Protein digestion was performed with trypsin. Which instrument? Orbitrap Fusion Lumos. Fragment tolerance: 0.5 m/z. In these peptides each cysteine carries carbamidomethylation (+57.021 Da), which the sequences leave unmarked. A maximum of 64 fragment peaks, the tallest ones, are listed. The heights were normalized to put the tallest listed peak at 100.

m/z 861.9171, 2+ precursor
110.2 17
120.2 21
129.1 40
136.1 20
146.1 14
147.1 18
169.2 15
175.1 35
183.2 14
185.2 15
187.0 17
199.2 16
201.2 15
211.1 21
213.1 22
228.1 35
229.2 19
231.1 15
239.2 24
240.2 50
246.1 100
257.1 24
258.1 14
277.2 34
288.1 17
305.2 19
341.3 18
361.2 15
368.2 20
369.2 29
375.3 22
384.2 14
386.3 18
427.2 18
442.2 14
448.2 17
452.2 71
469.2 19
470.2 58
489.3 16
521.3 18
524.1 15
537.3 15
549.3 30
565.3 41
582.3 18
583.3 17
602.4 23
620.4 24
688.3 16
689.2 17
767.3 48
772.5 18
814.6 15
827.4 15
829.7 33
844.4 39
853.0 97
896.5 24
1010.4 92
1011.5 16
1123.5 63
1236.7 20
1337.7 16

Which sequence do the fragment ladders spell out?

The neutral mass is 1721.820 Da for the 2+ precursor at m/z 861.9171.

Starting from water plus a proton (19.018), the y series reads from the C-terminus:
y1 175.1: +156.1 = R
y2 246.1: +71.0 = A
y3 361.2: +115.1 = D
y4 448.2: +87.0 = S
y5 549.3: +101.1 = T
y6 620.4: +71.1 = A
y7 767.3: +146.9 = F
y8 896.5: +129.2 = E
y9 1010.4: +113.9 = N
y10 1123.5: +113.1 = L/I
y11 1236.7: +113.2 = L/I
y12 1337.7: +101.0 = T
Last y ion to MH+: 385.1 = residues not identified by this step

Reading from the N-terminal end, the b series starts at a proton (1.007):
b2 257.1: +256.1 = possibly K/Q + K/Q
b3 386.3: +129.2 = E
b(n) 827.4: +441.1 = residues not identified by this step

These singly charged ions give only part of the sequence: [gap 256.1]ETLLNEFATSDAR. L = Leu or Ile.

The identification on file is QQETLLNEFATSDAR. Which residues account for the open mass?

256.1: QQ, 256.117 by calculation
Peptide mass: 1721.822 Da (calculated).

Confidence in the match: 0.99
What each peak is: y2 = 246.1, precursor-H2O^2+ = 853.0, y9 = 1010.4, y10 = 1123.5, b4-NH3 = 470.2, b2-NH3 = 240.2, y7 = 767.3, y1 = 175.1, y2-H2O = 228.1, y5 = 549.3, b3-NH3 = 369.2, y6 = 620.4, b2-H2O = 239.2, b2 = 257.1, y8 = 896.5, y6-H2O = 602.4, imm F = 120.2, b3-H2O = 368.2, y11 = 1236.7, b4-H2O = 469.2, b3 = 386.3, b5-H2O = 582.3, y4 = 448.2, y9 isotope = 1011.5, y12 = 1337.7, y3 = 361.2, b7 = 827.4, y7^2+ = 384.2